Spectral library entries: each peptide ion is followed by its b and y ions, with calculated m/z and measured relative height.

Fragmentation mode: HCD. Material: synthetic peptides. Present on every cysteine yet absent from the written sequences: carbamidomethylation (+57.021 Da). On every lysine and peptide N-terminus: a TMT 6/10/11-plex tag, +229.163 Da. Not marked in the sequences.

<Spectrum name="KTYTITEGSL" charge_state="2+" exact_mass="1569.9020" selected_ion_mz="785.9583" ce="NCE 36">
<mz>132.1019 219.1339 276.1554 405.1980 506.2457 533.3391 583.8629 587.4281 648.3842 676.8950 688.4758 720.4109 851.5391 952.5868 1065.6709 1166.7185 1295.7611</mz>
<abundance>22 24 9 3 3 100 86 29 76 67 12 24 19 41 14 10 3</abundance>
<annotation>"y1" "y2" "y3" "y4" "y5" "b5²⁺" "b6²⁺" "b1" "b7²⁺" "b8²⁺" "b2" "b9²⁺" "b3" "b4" "b5" "b6" "b7"</annotation>
</Spectrum>

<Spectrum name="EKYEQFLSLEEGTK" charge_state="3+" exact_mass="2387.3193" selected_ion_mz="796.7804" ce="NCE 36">
<mz>358.7390 359.2128 376.2757 440.2707 477.3234 504.7920 534.3448 568.8212 642.3555 663.3875 690.8823 698.8975 716.4707 742.4135 792.4301 798.9555 863.4768 879.5340 905.5141 927.9981 956.5089 992.5461 1007.0327 1008.5766 1015.5641 1105.6302 1136.6353 1252.6986 1283.7036 1380.7572 1396.7877 1483.8197 1509.7998 1672.8632</mz>
<abundance>5 8 27 6 14 32 61 89 100 51 1 65 4 67 52 10 22 4 26 10 2 56 2 12 4 16 14 8 11 4 6 5 2 1</abundance>
<annotation>"b2²⁺" "b1" "y1" "b3²⁺" "y2" "b4²⁺" "y3" "b5²⁺" "b6²⁺" "y4" "y10²⁺" "b7²⁺" "b2" "b8²⁺" "y5" "b9²⁺" "b10²⁺" "b3" "y6" "b11²⁺" "b12²⁺" "y7" "b13²⁺" "b4" "y13²⁺" "y8" "b5" "y9" "b6" "y10" "b7" "b8" "y11" "y12"</annotation>
</Spectrum>

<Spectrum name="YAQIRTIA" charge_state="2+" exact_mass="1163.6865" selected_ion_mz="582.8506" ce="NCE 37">
<mz>203.1390 393.2336 431.2608 460.2878 464.2707 481.7847 538.3267 573.3719 592.3292 701.4304 705.4133 772.4676 962.5621</mz>
<abundance>11 31 68 18 53 35 24 8 100 13 33 39 3</abundance>
<annotation>"y2" "b1" "b5²⁺" "y4" "b2" "b6²⁺" "b7²⁺" "y5" "b3" "y6" "b4" "y7" "b6"</annotation>
</Spectrum>

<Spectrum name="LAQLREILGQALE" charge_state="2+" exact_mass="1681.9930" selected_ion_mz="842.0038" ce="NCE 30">
<mz>343.2543 583.8766 676.4166 711.9351 768.4772</mz>
<abundance>17 17 50 92 100</abundance>
<annotation>"b1" "b8²⁺" "b10²⁺" "b11²⁺" "b12²⁺"</annotation>
</Spectrum>

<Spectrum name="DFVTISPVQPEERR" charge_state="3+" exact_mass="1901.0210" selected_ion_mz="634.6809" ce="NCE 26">
<mz>166.1137 230.6350 343.6826 505.7725 686.3580 692.3817 805.4657 892.4977</mz>
<abundance>100 33 33 33 67 33 33 67</abundance>
<annotation>"y2²⁺" "y3²⁺" "y5²⁺" "y8²⁺" "y5" "b4" "b5" "b6"</annotation>
</Spectrum>

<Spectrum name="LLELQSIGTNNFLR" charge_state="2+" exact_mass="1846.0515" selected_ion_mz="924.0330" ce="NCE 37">
<mz>175.1190 288.2030 343.2543 435.2714 456.3383 549.3143 585.3809 663.3573 698.4650 764.4050 821.4265 826.5236 913.5556 934.5105 1021.5425 1026.6396 1083.6611 1149.6011 1184.7089 1262.6852 1298.7517 1391.7278 1412.7947 1504.8118 1559.8630 1672.9471</mz>
<abundance>47 7 100 8 49 7 81 5 28 4 20 28 22 9 21 8 5 18 3 24 2 19 2 24 1 6</abundance>
<annotation>"y1" "y2" "b1" "y3" "b2" "y4" "b3" "y5" "b4" "y6" "y7" "b5" "b6" "y8" "y9" "b7" "b8" "y10" "b9" "y11" "b10" "y12" "b11" "y13" "b12" "b13"</annotation>
</Spectrum>

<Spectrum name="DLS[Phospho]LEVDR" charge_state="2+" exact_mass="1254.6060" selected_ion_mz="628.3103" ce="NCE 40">
<mz>175.1190 290.1459 345.1971 389.2143 458.2812 518.2569 631.3409 867.4062</mz>
<abundance>100 8 39 23 12 5 6 1</abundance>
<annotation>"y1" "y2" "b1" "y3" "b2" "y4" "y5" "b5"</annotation>
</Spectrum>

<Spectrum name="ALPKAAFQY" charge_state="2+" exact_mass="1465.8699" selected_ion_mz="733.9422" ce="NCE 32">
<mz>182.0812 301.2073 310.1397 414.2914 434.8047 457.2082 470.3232 505.8418 511.3441 527.3002 579.3760 583.8422 643.4053 868.6021 939.6392 956.5403 1010.6763 1053.5930 1157.7446 1166.6771</mz>
<abundance>1 50 4 64 15 2 24 56 1 1 70 2 100 2 3 3 6 46 5 13</abundance>
<annotation>"y1" "b1" "y2" "b2" "b4²⁺" "y3" "b5²⁺" "b6²⁺" "b3" "y7²⁺" "b7²⁺" "y8²⁺" "b8²⁺" "b4" "b5" "y6" "b6" "y7" "b7" "y8"</annotation>
</Spectrum>

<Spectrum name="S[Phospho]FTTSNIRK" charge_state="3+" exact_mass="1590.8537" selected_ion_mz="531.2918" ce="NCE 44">
<mz>266.6920 323.2341 376.2757 380.2556 397.1686 423.7716 474.2954 524.8193 532.3768 544.2370 598.3535 759.5038 846.5359 947.5836 1048.6312</mz>
<abundance>5 12 100 7 14 10 13 17 3 1 14 2 3 4 3</abundance>
<annotation>"y2²⁺" "y3²⁺" "y1" "y4²⁺" "b1" "y5²⁺" "y6²⁺" "y7²⁺" "y2" "b2" "y8²⁺" "y4" "y5" "y6" "y7"</annotation>
</Spectrum>

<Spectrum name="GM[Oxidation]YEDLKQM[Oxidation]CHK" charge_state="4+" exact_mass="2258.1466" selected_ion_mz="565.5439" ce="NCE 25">
<mz>257.1710 337.1863 376.2757 410.7040 473.6053 474.7333 511.9476 513.3347 597.2904 628.6333 653.3622 656.3546 673.3653 720.3839 726.3330 767.4177 793.9016 841.3599 873.9169</mz>
<abundance>13 13 33 7 100 7 13 33 7 13 7 33 20 20 7 7 7 40 7</abundance>
<annotation>"y2²⁺" "y3²⁺" "y1" "y4²⁺" "y7³⁺" "y5²⁺" "y8³⁺" "y2" "b3" "b11³⁺" "y6²⁺" "b7²⁺" "y3" "b8²⁺" "b4" "y8²⁺" "b9²⁺" "b5" "b10²⁺"</annotation>
</Spectrum>

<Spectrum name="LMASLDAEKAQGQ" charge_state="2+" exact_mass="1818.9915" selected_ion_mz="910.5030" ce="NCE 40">
<mz>147.0764 204.0979 332.1565 343.2543 474.2948 545.3318 632.3639 709.4099 744.9285 745.4479 760.4515 808.9578 860.4749 889.4941 931.5120 960.5312 1060.5546 1075.5581 1188.6422 1275.6742 1346.7113</mz>
<abundance>4 3 1 100 53 30 24 8 3 10 10 2 31 4 9 9 10 6 3 3 2</abundance>
<annotation>"y1" "y2" "y3" "b1" "b2" "b3" "b4" "b9²⁺" "b10²⁺" "b5" "y5" "b11²⁺" "b6" "y6" "b7" "y7" "b8" "y8" "y9" "y10" "y11"</annotation>
</Spectrum>

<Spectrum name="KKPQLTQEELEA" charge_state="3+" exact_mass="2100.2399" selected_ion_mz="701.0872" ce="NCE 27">
<mz>219.0975 294.2177 332.1816 472.8466 585.4023 587.4281 641.9443 692.4682 756.4975 821.0187 885.5400 942.0821 1006.6034</mz>
<abundance>18 2 14 16 7 2 14 16 20 27 100 43 5</abundance>
<annotation>"y2" "b1²⁺" "y3" "b2²⁺" "b4²⁺" "b1" "b5²⁺" "b6²⁺" "b7²⁺" "b8²⁺" "b9²⁺" "b10²⁺" "b11²⁺"</annotation>
</Spectrum>